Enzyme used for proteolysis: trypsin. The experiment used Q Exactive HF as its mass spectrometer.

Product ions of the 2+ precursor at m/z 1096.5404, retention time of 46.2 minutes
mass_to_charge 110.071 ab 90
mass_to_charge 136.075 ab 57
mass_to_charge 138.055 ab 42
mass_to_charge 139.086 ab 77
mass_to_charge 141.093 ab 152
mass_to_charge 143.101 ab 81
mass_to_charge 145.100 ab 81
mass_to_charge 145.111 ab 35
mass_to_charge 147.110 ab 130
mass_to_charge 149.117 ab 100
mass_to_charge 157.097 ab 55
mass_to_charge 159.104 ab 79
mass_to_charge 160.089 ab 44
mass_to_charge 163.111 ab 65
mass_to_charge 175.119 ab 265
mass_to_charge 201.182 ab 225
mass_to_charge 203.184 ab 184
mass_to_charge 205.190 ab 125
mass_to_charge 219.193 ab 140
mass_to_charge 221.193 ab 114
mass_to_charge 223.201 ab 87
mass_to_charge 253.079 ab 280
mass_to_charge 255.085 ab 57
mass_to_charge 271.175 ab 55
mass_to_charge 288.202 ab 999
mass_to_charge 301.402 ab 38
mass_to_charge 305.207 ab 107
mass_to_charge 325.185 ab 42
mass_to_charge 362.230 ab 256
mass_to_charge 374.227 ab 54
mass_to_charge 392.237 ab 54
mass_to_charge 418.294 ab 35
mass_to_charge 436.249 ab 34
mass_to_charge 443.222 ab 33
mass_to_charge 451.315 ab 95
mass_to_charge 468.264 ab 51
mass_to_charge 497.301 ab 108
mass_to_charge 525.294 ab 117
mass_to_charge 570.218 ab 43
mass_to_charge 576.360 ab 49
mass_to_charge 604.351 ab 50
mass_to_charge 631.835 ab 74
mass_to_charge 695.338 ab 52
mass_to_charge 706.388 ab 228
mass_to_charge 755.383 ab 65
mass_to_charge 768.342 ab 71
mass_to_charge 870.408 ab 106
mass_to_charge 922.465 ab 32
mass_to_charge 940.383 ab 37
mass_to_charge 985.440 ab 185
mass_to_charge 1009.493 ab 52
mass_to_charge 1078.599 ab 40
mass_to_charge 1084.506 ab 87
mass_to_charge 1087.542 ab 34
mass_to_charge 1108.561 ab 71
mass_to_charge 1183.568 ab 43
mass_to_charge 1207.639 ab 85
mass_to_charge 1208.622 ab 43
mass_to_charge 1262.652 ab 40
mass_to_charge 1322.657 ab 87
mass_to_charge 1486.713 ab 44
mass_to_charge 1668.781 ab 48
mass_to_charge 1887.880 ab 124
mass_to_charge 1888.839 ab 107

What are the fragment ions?
136.075 → immonium Y
157.097 → int. VG
175.119 → y1
271.175 → y2-NH3
288.202 → y2
362.230 → b1
443.222 → y4-NH3
497.301 → a2
525.294 → b2
706.388 → y6
755.383 → b4
870.408 → b5
922.465 → y8
985.440 → b6
1009.493 → y9
1084.506 → b7
1087.542 → precursor-H2O++
1108.561 → y10
1183.568 → b8
1207.639 → y11
1322.657 → y12

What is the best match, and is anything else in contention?
* [+304.2054]-GYTEDDVVSTDFVGDIR	99%